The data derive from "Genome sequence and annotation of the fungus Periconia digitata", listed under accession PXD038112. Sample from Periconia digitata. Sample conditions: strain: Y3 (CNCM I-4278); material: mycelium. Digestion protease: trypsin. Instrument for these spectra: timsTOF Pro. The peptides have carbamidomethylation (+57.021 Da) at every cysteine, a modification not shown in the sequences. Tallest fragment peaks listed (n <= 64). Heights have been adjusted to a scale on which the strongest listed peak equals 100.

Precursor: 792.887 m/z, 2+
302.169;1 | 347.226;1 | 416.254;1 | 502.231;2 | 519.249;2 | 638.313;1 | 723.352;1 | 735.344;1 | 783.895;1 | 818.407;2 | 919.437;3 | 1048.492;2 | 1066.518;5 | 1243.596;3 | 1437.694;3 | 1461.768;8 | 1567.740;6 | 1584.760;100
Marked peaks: 347.226 -> y(3) +SIK; 1066.518 -> y(10); 1437.694 -> y(14); 519.249 -> b(5); 502.231 -> b(5)-NH3; 783.895 -> parent-H2O²⁺
Proposed peptide: FGLSNPQGNHGESIK
Chance of being right: 60%